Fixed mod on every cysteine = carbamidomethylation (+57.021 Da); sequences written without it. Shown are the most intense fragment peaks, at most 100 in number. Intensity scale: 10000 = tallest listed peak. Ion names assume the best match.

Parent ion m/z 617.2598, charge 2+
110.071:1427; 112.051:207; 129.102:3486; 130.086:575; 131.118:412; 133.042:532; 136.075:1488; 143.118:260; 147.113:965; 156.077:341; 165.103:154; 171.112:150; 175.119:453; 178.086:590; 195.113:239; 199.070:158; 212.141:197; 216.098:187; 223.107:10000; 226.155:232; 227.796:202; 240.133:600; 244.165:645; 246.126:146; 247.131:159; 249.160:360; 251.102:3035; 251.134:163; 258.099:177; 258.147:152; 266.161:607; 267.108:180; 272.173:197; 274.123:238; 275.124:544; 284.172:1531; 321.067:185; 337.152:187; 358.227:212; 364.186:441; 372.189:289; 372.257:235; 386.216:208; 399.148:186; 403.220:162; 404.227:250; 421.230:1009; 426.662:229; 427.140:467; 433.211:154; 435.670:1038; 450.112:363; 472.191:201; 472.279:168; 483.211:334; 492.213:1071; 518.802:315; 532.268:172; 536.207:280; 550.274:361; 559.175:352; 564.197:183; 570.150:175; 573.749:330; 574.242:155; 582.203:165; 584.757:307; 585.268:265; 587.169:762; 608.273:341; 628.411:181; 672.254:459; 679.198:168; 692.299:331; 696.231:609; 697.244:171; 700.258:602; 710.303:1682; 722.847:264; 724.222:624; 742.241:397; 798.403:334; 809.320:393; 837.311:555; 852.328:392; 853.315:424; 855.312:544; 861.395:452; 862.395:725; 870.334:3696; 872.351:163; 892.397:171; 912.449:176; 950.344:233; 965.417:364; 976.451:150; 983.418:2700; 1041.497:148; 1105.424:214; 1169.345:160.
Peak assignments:
- a2, 223.107
- y6, 870.334
- y1-H2O, 129.102
- b2, 251.102
- y7, 983.418
- y5, 710.303
- y2, 284.172
- immonium Y, 136.075
- immonium H, 110.071
- y7++, 492.213
- y6++, 435.670
- y3, 421.230
- y1, 147.113
- internal CCEH, 587.169
- y2-H2O, 266.161
- y1-NH3, 130.086
- internal HH, 275.124
- immonium C(cam), 133.042
- internal CEH, 427.140
- b3, 364.186
- y6-NH3, 853.315
- y6-H2O, 852.328
- internal CCE, 450.112
- y4, 550.274
- y7-H2O++, 483.211
- y5-H2O, 692.299
- y8++, 573.749
- internal LC, 274.123
- b7, 950.344
- y6-H2O++, 426.662
- internal CC, 321.067
- internal CEHH, 564.197
- internal EH, 267.108
- y3-H2O, 403.220
- internal HH-CO, 247.131
- internal LC-CO, 246.126
Sequences that fit:
- SYLCCEHHK	firm
Formula: C51H76N16O16S2
Calculated monoisotopic mass: 1232.5067 Da
Share of listed intensity explained: 69%
Bond coverage: 8 of 8
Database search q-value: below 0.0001
Observed mass: 1232.505 Da
Stretches of unproven order: none

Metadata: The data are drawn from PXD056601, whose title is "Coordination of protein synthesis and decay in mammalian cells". Sample source (organism): Mus musculus. Proteins were digested with trypsin. How were the spectra acquired? On Orbitrap Exploris 480, using HCD.